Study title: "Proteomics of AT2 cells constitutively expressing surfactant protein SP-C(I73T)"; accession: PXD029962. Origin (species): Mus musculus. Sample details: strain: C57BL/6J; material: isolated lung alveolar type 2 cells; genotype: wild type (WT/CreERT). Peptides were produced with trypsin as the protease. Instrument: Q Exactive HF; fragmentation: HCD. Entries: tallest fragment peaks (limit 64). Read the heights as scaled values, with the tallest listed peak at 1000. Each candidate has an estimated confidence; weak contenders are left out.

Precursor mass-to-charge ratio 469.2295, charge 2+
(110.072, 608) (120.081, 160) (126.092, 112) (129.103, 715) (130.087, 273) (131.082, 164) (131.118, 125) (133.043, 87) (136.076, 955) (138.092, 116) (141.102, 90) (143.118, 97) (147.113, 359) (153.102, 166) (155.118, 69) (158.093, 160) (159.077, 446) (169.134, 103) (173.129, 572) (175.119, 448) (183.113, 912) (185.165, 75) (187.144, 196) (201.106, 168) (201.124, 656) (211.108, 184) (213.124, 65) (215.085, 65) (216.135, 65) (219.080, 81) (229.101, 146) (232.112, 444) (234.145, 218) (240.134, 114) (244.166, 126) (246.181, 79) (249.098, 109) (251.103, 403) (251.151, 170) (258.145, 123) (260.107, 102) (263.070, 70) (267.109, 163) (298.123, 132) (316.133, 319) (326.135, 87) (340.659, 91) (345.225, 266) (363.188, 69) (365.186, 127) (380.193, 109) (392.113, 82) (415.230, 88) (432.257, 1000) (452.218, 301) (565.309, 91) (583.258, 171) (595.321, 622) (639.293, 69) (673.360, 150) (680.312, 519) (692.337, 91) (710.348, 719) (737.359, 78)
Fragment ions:
147.113 → y1 +K
234.145 → y2 +S
365.186 → y3 +M
452.218 → y4 +S
583.258 → y5 +M
680.312 → y6 +P
340.659 → y6^2
159.077 → b2 +TG
258.145 → b3 +V
129.103 → y1-H2O
130.087 → y1-NH3
216.135 → y2-H2O
240.134 → b3-H2O
131.082 → a2
Likeliest peptide: TGVPMSMSK [99%]
Modifications: none | Chemical formula: C38H68N10O13S2 | Calculated monoisotopic mass: 936.4409 Da | Mass error: +3.8 ppm | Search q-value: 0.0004 | From protein: BPI fold-containing family B member 1 (Bpifb1, Q61114) | Position in protein: 443-451 | Organism: Mus musculus